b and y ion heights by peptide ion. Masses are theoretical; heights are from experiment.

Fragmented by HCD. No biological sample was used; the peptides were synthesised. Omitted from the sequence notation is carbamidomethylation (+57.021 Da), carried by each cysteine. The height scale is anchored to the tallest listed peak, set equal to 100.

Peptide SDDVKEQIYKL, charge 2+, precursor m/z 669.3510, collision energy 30
[132.102,7] [y1]
[203.066,17] [b2]
[260.197,100] [y2]
[318.093,89] [b3]
[401.682,3] [b7++]
[417.162,20] [b4]
[423.260,36] [y3]
[458.225,3] [b8++]
[461.274,10] [y7++]
[510.808,27] [y8++]
[536.344,9] [y4]
[545.257,6] [b5]
[568.322,33] [y9++]
[603.804,8] [b10++]
[625.835,11] [y10++]
[664.403,8] [y5]
[674.299,16] [b6]
[793.445,26] [y6]
[802.358,43] [b7]
[915.442,62] [b8]
[921.540,43] [y7]
[1020.609,10] [y8]
[1078.505,55] [b9]
[1135.636,6] [y9]
[1206.600,3] [b10]

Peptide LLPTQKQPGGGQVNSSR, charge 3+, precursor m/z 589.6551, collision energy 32
[175.119,3] [y1]
[227.175,23] [b2]
[262.151,2] [y2]
[281.651,2] [y5++]
[349.183,9] [y3]
[463.226,33] [y4]
[479.739,49] [y10++]
[543.768,2] [y11++]
[562.294,27] [y5]
[607.815,15] [y12++]
[671.845,17] [y13++]
[690.353,5] [y6]
[722.369,32] [y14++]
[747.374,8] [y7]
[770.895,59] [y15++]
[804.396,14] [y8]
[809.488,2] [b7]
[861.417,15] [y9]
[958.470,100] [y10]
[1086.529,18] [y11]
[1214.624,4] [y12]

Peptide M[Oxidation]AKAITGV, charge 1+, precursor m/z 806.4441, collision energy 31
[219.080,29] [b2]
[276.155,7] [y3]
[347.175,35] [b3]
[389.239,2] [y4]
[418.212,100] [b4]
[531.296,74] [b5]
[588.372,23] [y6]
[632.344,23] [b6]
[659.409,3] [y7]
[689.365,7] [b7]

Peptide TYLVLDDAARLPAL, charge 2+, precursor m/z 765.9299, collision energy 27
[132.102,3] [y1]
[203.139,3] [y2]
[265.118,83] [b2]
[300.192,63] [y3]
[378.202,98] [b3]
[413.276,17] [y4]
[477.271,37] [b4]
[527.798,2] [y10++]
[559.796,13] [b10++]
[569.377,18] [y5]
[590.355,8] [b5]
[616.338,3] [b11++]
[633.874,2] [y12++]
[640.414,18] [y6]
[664.864,1] [b12++]
[705.382,2] [b6]
[711.451,18] [y7]
[820.409,1] [b7]
[826.478,26] [y8]
[891.446,2] [b8]
[941.505,71] [y9]
[962.483,1] [b9]
[1054.589,100] [y10]
[1118.584,22] [b10]
[1153.658,46] [y11]
[1231.668,53] [b11]
[1266.742,21] [y12]

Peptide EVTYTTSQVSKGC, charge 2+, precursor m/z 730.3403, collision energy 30
[179.048,23] [y1]
[229.118,50] [b2]
[236.070,36] [y2]
[330.166,46] [b3]
[364.165,44] [y3]
[451.197,96] [y4]
[484.229,7] [y9++]
[493.229,8] [b4]
[550.265,48] [y5]
[565.761,5] [y10++]
[594.277,9] [b5]
[616.285,7] [y11++]
[678.324,23] [y6]
[765.356,61] [y7]
[782.357,3] [b7]
[866.404,78] [y8]
[910.415,4] [b8]
[967.451,100] [y9]
[1009.484,3] [b9]
[1130.515,37] [y10]
[1231.562,48] [y11]

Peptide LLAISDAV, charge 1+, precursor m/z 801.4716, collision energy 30
[118.086,1] [y1]
[189.123,3] [y2]
[227.175,22] [b2]
[298.213,100] [b3]
[304.150,3] [y3]
[391.182,10] [y4]
[411.297,27] [b4]
[498.329,12] [b5]
[504.266,17] [y5]
[575.304,10] [y6]
[613.356,21] [b6]
[684.393,32] [b7]

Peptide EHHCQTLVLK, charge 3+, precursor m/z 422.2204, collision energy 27
[147.113,100] [y1]
[180.136,2] [y3++]
[202.587,1] [b3++]
[236.678,3] [y4++]
[260.197,75] [y2]
[267.109,15] [b2]
[287.202,2] [y5++]
[346.632,16] [b5++]
[359.265,60] [y3]
[397.156,31] [b6++]
[404.168,19] [b3]
[431.247,13] [y7++]
[453.698,44] [b7++]
[472.349,50] [y4]
[499.776,19] [y8++]
[503.232,24] [b8++]
[559.774,2] [b9++]
[564.198,6] [b4]
[568.306,10] [y9++]
[573.397,41] [y5]
[692.257,4] [b5]
[701.456,5] [y6]
[793.305,6] [b6]
[861.486,3] [y7]
[906.389,8] [b7]
[1005.457,7] [b8]